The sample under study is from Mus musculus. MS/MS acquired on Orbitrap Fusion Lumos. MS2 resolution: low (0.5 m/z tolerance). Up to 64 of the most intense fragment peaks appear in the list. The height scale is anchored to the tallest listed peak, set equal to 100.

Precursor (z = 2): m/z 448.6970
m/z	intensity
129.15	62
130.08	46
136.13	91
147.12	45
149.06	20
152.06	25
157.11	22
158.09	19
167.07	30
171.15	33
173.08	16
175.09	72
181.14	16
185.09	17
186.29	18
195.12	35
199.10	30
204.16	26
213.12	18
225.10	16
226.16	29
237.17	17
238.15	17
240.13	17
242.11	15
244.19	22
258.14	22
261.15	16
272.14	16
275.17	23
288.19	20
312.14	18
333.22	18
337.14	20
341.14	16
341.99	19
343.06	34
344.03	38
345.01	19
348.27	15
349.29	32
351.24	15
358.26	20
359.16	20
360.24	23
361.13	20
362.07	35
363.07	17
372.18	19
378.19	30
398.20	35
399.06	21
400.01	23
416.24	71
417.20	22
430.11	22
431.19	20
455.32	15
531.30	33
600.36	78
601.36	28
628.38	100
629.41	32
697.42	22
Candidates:
1) TPS[Phospho]DGALR, probability 50%
2) T[Phospho]PSDGALR, probability 50%
The fragments leave the site open.
Source protein: Mitogen-activated protein kinase kinase kinase 10 (Map3k10, Q66L42)
Residues: 816-823
Neutral mass: 895.379 Da
Labelled peaks for the first candidate: 600.36 y_6-H3PO4, 175.09 y_1, 416.24 y_4, 398.20 y_7(2+), 171.15 a_2, 531.30 y_5, 199.10 b_2, 601.36 y_6-H3PO4 iso1, 417.20 y_4 iso1, 697.42 y_7-H3PO4, 157.11 y_1-H2O, 359.16 y_3, 288.19 y_2, 181.14 b_2-H2O